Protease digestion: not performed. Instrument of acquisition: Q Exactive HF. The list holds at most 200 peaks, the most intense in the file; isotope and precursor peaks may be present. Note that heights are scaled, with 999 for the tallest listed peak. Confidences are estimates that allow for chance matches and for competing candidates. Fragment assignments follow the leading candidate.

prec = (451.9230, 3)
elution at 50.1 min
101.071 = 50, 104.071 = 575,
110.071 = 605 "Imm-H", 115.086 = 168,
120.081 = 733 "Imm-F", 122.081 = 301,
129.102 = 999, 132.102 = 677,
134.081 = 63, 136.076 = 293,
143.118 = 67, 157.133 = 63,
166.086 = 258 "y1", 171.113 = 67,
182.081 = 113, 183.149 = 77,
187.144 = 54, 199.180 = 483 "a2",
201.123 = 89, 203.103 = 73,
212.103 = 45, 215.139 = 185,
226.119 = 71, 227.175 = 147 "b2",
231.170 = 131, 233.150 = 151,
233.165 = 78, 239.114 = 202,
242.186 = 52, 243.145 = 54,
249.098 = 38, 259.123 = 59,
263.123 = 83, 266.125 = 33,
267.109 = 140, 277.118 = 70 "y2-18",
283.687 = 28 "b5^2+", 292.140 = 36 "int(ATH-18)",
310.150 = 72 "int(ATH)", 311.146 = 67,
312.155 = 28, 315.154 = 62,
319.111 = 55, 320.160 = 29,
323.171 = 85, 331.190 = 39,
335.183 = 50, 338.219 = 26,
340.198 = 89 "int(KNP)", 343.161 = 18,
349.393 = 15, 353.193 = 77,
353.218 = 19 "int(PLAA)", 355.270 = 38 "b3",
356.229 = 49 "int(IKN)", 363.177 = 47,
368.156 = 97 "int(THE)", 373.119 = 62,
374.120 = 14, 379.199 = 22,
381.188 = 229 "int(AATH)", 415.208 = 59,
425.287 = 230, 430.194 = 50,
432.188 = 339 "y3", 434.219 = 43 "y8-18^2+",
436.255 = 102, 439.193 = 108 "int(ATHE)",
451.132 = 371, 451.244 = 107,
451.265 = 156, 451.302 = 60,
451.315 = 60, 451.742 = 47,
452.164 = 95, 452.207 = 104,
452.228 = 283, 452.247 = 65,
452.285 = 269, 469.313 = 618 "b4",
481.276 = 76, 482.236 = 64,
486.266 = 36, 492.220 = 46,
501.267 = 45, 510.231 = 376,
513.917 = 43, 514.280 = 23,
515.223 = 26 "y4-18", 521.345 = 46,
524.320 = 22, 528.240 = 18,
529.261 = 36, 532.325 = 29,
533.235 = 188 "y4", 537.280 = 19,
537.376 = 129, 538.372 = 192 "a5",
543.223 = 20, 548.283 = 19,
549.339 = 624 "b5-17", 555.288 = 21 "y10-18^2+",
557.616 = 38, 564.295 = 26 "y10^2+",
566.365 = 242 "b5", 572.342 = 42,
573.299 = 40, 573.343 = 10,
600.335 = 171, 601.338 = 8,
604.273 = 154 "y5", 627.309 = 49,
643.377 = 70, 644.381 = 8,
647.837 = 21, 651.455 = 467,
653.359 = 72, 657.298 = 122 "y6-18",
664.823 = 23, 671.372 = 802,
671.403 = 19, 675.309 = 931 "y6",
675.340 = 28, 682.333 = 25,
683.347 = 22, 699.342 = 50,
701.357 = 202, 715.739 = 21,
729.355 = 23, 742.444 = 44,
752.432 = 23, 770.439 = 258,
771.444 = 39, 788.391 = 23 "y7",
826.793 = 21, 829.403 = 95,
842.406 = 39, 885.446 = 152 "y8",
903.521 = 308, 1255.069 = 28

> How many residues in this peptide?
Residue count: 12.

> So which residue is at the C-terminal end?
Phenylalanine, symbol F.

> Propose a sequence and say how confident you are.
- LIKNPLAATHEF (0.99)

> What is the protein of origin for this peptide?
Zinc finger CCCH domain-containing protein 7B (ZC3H7B, Q9UGR2, Homo sapiens), residues 410 to 421.

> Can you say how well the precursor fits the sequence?
Error in ppm: +1.4 (calculated m/z 451.9224).

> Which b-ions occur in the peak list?
b2, b3, b4 and b5.

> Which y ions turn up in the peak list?
y1, y3, y4, y5, y6, y7, y8 and y10.